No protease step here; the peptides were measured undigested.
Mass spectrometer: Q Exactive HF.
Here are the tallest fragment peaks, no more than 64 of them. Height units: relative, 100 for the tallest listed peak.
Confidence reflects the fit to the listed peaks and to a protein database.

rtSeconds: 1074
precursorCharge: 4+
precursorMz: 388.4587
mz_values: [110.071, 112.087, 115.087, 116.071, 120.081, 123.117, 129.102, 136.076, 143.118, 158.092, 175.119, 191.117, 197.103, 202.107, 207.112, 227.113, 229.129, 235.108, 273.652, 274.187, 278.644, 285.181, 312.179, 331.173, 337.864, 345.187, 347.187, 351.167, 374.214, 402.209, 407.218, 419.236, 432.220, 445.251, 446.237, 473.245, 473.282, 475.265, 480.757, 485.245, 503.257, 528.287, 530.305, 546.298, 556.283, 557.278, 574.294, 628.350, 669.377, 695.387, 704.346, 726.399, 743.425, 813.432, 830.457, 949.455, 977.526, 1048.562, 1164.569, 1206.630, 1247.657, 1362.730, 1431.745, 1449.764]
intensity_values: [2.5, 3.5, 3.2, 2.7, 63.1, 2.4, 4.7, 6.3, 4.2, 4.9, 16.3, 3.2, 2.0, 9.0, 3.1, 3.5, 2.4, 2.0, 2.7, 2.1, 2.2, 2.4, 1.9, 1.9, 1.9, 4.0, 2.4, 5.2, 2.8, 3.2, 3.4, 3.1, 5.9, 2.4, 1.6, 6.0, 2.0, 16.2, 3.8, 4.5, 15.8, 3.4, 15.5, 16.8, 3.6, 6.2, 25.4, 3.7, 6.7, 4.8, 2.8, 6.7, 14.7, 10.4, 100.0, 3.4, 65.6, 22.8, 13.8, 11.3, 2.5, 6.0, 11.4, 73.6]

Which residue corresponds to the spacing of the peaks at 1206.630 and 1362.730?
The spacing of 156.100 matches arginine (R), whose residue mass is 156.101.

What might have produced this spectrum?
{"TSRSAAFSGRGAQVR": 0.99}

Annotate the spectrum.
112.087 imm(R-NH3)
120.081 imm(F)
158.092 y1-NH3
175.119 y1
207.112 int FS-CO
235.108 int FS
274.187 y2
278.644 b6-H2O 2+
331.173 int SRS
345.187 b3
402.209 int SRSA
407.218 y8-NH3 2+
432.220 b4
473.282 y4
475.265 a5
480.757 y9-NH3 2+
485.245 b5-H2O
503.257 b5
530.305 y5
546.298 a6
556.283 b6-H2O
574.294 b6
669.377 y6-NH3
726.399 y7-NH3
743.425 y7
813.432 y8-NH3
830.457 y8
977.526 y9
1048.562 y10
1206.630 y12
1362.730 y13
1431.745 y14-H2O
1449.764 y14

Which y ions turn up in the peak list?
y1, y2, y4, y5, y7, y8, y9, y10, y12, y13 and y14.

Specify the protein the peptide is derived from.
Keratin, type II cytoskeletal 7 (KRT7, P08729), residues 11 to 25.

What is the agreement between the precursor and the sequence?
The mass error is -1.1 ppm, as the calculated m/z is 388.4591.

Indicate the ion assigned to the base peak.
For m/z 830.457, the assignment is y8: the last 8 residues (SGRGAQVR), charge 1+.